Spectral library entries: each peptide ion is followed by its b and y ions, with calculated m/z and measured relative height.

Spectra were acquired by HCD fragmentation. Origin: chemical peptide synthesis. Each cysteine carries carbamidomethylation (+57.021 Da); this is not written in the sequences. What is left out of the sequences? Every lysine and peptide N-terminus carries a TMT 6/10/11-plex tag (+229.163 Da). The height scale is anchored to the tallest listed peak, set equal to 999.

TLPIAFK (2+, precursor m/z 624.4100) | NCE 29
331.218 420 b1
376.276 140 y1
402.763 40 y5²⁺
444.302 999 b2
459.305 50 y6²⁺
523.344 180 y2
541.355 20 b3
594.381 210 y3
654.439 120 b4
707.465 50 y4
725.476 100 b5
804.518 959 y5
872.544 50 b6
917.602 160 y6

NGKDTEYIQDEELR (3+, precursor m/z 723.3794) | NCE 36
175.119 741 y1
288.203 786 y2
344.213 123 b1
417.246 168 y3
437.263 999 b4²⁺
487.787 67 b5²⁺
546.288 640 y4
552.308 662 b6²⁺
633.840 696 b7²⁺
661.315 112 y5
690.382 438 b8²⁺
754.411 180 b9²⁺
789.374 168 y6
811.925 730 b10²⁺
873.519 79 b4
876.446 303 b11²⁺
902.458 225 y7
912.962 101 y13²⁺
940.968 415 b12²⁺
997.510 303 b13²⁺
1065.521 281 y8
1103.610 90 b6
1194.564 56 y9
1295.611 415 y10

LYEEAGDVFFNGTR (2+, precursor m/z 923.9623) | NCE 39
175.119 569 y1
276.167 70 y2
333.188 150 y3
343.254 999 b1
447.231 120 y4
506.318 340 b2
594.299 90 y5
635.360 370 b3
741.368 120 y6
764.403 320 b4
835.440 100 b5
840.436 729 y7
892.461 60 b6
1007.488 659 b7
1012.485 110 y9
1083.522 180 y10
1106.557 160 b8
1212.564 120 y11
1253.625 80 b9
1341.607 100 y12
1504.670 120 y13